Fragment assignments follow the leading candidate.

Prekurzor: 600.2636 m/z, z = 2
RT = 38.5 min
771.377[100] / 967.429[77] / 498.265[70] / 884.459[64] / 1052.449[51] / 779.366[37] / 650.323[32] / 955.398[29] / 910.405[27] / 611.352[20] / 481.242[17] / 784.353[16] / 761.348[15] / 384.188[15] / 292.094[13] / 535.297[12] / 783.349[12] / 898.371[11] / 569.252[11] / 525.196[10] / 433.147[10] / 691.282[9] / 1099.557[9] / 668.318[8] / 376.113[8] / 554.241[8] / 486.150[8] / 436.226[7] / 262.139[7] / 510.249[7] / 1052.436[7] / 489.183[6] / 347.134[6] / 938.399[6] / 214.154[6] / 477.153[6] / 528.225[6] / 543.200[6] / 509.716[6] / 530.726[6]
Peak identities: [(262.139, "y2"), (510.249, "y4"), (668.318, "y6"), (783.349, "y7"), (898.371, "y8"), (955.398, "y9"), (1052.449, "y10"), (938.399, "b9"), (650.323, "y6-H2O"), (543.200, "internal PGDDAS")]
Putative peptide: FPGDDASFTDK (confidence 99%)
Modified residues: none; Theoretical neutral mass: 1198.5142 Da; Error: -1.3 ppm; Cleavages seen: 7 of 10; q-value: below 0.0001; Source protein: 72 kDa type IV collagenase (LOC113106043, A0A6P6PP30); Residues: 37-47
Probable co-eluting peptide: VSQIC(+57.02)LPPER, 2+, precursor 599.81. Ions: y4 498.265, y5 611.352, y6 771.377, y7 884.459, y9 1099.557

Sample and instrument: The digestion used trypsin. Measured on timsTOF Pro.